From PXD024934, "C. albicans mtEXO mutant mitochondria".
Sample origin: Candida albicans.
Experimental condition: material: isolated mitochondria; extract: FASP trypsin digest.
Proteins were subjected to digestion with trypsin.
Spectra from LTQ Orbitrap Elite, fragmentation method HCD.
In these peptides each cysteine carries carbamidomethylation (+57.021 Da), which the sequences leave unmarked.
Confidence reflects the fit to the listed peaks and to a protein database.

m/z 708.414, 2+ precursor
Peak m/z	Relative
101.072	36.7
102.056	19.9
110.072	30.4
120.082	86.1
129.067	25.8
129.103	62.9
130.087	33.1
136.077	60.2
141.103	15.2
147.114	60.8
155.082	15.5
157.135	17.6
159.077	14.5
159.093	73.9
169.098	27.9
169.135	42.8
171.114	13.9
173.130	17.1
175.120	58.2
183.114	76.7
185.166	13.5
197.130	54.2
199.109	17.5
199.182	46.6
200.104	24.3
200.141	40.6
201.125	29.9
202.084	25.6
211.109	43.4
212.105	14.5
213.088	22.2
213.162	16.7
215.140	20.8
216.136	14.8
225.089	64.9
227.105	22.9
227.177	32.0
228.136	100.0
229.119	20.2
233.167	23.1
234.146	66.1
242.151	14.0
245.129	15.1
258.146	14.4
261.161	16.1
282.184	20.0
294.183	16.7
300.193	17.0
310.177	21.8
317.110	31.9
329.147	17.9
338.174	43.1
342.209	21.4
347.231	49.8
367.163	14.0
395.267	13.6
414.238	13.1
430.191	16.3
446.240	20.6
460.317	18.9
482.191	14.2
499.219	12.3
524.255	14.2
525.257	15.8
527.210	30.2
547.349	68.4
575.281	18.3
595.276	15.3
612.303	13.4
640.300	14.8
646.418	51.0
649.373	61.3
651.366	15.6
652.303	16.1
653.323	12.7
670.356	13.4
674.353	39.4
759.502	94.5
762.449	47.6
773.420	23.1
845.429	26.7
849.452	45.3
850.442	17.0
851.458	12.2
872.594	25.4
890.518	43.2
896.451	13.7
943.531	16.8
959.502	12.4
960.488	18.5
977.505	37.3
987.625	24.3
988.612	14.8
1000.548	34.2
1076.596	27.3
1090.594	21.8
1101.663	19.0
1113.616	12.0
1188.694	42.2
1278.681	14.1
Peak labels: 147.11 y1 +K | 234.15 y2 +S | 347.23 y3 +L | 460.32 y4 +I | 547.35 y5 +S | 646.42 y6 +V | 759.50 y7 +L | 872.59 y8 +I | 1101.66 y10 +ND | 1188.69 y11 +S | 228.14 b2 +LN | 129.10 y1-H2O | 130.09 y1-NH3 | 216.14 y2-H2O | 211.11 b2-NH3 | 527.21 b5-NH3 | 640.30 b6-NH3 | 200.14 a2 | 282.18 int. LVS-H2O | 300.19 int. LVS | 317.11 int. SND
Interpretation: LNSNDILVSILSK [very strong, 99%]
PTMs: none | Elemental formula: C62H110N16O21 | Calculated mass: 1414.8031 Da | Cleavages seen: 10 of 12 | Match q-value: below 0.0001 | Organism: Candida albicans | Neutral mass: 1414.813 Da